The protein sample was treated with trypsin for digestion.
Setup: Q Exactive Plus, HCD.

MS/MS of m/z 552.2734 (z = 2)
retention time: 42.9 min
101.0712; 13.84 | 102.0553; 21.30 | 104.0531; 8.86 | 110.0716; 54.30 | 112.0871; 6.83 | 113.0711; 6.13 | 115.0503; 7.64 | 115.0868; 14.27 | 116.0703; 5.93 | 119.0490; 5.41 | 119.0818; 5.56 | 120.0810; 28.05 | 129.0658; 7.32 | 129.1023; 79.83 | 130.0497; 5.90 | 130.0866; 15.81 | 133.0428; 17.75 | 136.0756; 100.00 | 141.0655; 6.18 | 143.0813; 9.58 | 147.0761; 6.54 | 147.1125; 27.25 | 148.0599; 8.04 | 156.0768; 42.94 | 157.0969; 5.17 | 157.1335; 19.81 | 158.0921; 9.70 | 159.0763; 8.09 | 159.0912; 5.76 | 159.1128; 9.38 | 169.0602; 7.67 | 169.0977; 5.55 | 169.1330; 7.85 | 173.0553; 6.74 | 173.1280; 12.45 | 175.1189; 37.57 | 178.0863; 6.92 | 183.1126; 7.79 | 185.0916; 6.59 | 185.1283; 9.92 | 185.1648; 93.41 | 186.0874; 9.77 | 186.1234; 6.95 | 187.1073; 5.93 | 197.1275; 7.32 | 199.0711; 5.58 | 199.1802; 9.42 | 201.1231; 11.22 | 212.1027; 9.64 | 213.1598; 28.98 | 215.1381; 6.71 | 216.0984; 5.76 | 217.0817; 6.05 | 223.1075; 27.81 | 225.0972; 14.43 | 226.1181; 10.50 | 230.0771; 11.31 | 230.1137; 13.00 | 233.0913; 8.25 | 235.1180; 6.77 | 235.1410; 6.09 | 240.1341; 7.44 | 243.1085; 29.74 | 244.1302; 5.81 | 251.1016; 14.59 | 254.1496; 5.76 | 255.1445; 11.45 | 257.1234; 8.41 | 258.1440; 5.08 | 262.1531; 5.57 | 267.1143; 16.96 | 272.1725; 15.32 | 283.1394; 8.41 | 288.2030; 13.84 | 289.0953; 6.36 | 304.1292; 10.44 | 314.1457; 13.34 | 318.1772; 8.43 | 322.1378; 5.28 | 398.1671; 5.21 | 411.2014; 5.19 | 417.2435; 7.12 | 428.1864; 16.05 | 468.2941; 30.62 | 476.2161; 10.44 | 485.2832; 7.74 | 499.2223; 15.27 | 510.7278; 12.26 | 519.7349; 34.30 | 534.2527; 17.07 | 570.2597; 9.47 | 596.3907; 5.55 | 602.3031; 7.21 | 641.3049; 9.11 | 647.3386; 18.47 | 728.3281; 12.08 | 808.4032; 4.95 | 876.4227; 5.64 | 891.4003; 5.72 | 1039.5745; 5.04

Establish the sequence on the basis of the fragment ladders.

For precursor m/z 552.2734 and charge 2+: neutral mass 1102.532 Da.

y-ion ladder, read starting at the C-terminus, from H2O plus a proton (19.018):
y1 156.0768: +137.0590 = H
y2 243.1085: +87.0317 = S
y3 314.1457: +71.0372 = A
y4 428.1864: +114.0407 = N
y5 499.2223: +71.0359 = A
y6 570.2597: +71.0374 = A
y7 641.3049: +71.0452 = A
y8 728.3281: +87.0232 = S
y9 891.4003: +163.0722 = Y
From the last y ion to the intact peptide (MH+): 212.14 = a gap, perhaps L/I + V

Sequence with mass gaps: <gap 212.14>YSAAANASH.

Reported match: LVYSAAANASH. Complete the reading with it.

- LV: calculated 212.152, observed 212.14
Its calculated mass is 1102.541 Da, and the precursor gives 1102.532.

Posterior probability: 90%
Identified fragments:
- 110.0716: Imm-H
- 136.0756: Imm-Y
- 156.0768: y1
- 185.1648: a2
- 212.1027: int. SAA-H2O
- 213.1598: b2
- 225.0972: y2-H2O
- 230.1137: int. SAA
- 243.1085: y2
- 257.1234: int. AAN
- 304.1292: int. YSA-H2O
- 314.1457: y3
- 322.1378: int. YSA
- 428.1864: y4
- 499.2223: y5
- 570.2597: y6
- 641.3049: y7
- 728.3281: y8
- 891.4003: y9